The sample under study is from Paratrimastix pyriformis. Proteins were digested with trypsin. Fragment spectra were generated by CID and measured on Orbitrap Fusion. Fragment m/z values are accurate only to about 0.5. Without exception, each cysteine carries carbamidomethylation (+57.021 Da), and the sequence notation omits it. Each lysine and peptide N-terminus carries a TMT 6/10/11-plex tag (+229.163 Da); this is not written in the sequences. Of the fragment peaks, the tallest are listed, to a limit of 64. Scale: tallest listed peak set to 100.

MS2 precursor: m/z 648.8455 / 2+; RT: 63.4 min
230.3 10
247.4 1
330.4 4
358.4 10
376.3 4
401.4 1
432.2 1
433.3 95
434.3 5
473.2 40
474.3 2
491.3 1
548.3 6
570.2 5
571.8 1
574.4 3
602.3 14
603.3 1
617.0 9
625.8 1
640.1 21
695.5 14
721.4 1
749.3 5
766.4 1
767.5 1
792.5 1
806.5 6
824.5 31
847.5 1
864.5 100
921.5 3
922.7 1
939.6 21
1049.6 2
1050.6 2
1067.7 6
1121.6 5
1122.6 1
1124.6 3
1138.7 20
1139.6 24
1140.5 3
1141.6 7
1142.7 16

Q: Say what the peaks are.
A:
mz,ion
376.3,y1+
433.3,y2+
548.3,y3+
695.5,y4+
824.5,y5+
939.6,y6+
473.2,b2+
602.3,b3+
749.3,b4+
864.5,b5+
806.5,y5-H2O+
330.4,a1+
574.4,a3+
358.4,b1+ or y1-H2O+
640.1,precursor-H2O++
434.3,y2+ 13C
474.3,b2+ 13C
603.3,b3+ 13C

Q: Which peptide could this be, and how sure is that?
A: QDEFDGK (0.99)

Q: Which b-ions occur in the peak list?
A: b2, b3, b4 and b5.

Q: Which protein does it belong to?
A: Ras-related protein Rap-1 (PAPYR_7758, A0ABQ8UHZ1), residues 42 to 48.

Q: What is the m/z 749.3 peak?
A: Peak m/z 749.3 -> b4+: the first 4 residues (QDEF), charge 1+.